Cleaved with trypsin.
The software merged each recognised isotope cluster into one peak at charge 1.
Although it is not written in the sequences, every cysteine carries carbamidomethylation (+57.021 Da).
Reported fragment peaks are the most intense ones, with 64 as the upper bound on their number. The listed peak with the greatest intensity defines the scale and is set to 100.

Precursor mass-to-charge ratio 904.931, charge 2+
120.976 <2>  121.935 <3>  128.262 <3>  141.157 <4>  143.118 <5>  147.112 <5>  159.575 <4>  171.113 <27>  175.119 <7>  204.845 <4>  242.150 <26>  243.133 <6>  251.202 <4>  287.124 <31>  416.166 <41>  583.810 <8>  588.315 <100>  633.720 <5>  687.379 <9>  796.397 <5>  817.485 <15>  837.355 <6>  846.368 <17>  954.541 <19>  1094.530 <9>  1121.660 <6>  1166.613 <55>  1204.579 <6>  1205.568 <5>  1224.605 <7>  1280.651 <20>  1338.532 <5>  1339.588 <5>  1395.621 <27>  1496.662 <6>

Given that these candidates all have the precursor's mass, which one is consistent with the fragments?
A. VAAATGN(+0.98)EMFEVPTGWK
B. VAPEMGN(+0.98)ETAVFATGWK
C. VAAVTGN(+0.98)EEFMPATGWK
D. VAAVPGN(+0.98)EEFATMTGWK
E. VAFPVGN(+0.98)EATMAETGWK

Answer: A (VAAATGN(+0.98)EMFEVPTGWK). Match counts for b and y ions: 9 for A, 3 for B, 3 for C, 3 for D and 2 for E.

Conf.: 0.95
Explained peaks:
* 143.12 = a2
* 147.11 = y1
* 171.11 = b2
* 242.15 = b3
* 588.32 = y5
* 687.38 = y6
* 846.37 = b9
* 1094.53 = y9
* 1205.57 = y10-H2O
* 1395.62 = y12
* 1496.66 = y13